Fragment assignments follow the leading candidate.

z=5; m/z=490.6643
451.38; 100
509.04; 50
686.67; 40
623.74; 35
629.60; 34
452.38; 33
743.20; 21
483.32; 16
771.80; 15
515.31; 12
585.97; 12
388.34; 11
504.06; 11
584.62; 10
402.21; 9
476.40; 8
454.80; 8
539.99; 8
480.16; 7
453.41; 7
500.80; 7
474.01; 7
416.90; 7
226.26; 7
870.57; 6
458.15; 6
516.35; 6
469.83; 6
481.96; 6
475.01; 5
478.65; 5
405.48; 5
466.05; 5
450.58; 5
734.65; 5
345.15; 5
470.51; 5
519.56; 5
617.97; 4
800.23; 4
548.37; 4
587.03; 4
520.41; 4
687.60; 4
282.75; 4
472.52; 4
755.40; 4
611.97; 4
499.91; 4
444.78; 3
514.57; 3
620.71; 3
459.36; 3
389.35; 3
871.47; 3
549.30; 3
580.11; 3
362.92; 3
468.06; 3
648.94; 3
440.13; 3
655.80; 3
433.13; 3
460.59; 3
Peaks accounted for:
451.38	y1 +K[+304.2071]
483.32	y7++
509.04	b6++
585.97	b8++ +PG
629.60	b9++ +S
686.67	b10++ +N
743.20	b11++ +L
771.80	b12++ +G
452.38	y1 isotope
Best candidate: [+304.2071]-RQQDPSPGSNLGGGDDLK[+304.2071] (firm)
Mass error: -0.1 ppm
Neutral mass: 2448.285 Da

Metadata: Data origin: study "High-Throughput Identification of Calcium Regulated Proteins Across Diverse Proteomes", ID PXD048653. The sample derives from Homo sapiens. Recorded for this sample: strain: HEK293T; material: cell lysate, soluble fraction after heating; treatment: thermal gradient 42-62 °C (PISA). Enzyme used for proteolysis: trypsin. MS/MS on Orbitrap Eclipse, fragmentation by CID. Expect fragment mass errors of up to 0.5 m/z.